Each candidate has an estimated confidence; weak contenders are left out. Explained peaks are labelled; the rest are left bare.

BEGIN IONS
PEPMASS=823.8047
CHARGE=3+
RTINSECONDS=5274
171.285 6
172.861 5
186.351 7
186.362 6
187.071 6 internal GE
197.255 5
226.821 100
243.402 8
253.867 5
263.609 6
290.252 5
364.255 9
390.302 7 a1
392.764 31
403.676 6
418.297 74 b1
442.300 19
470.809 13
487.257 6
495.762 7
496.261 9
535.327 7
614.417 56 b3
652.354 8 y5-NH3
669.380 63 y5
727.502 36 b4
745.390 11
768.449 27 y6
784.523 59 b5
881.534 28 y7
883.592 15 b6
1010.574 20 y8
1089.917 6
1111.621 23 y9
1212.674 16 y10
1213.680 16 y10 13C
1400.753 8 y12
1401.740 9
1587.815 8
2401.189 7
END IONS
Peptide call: (+304.21)-IPVIGVGESTTTEIVPFLHR (almost certain)
Modifications: a TMTpro tag on the N-terminus
Calculated monoisotopic mass: 2468.3964 Da
Precursor error: -1.7 ppm
Share of listed intensity explained: 61%
Bond coverage: 12 of 19
Source protein: Tryptophan halogenase (prnA, Q6MN71)
Protein's organism: Bdellovibrio bacteriovorus
Measured neutral mass: 2468.392 Da
Residues the ladder does not order: P2-V3, G7-E8, S9-T10, P16-R20

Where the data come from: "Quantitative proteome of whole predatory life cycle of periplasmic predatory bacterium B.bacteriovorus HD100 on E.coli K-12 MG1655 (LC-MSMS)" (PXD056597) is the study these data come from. The sample under study is from Bdellovibrio bacteriovorus HD100. The sample: strain: HD100 and K-12 MG1655; material: cell pellet; genotype: wild type; medium: Ca/HEPES buffer. The protein sample was treated with trypsin for digestion. Instrument: Orbitrap Fusion Lumos.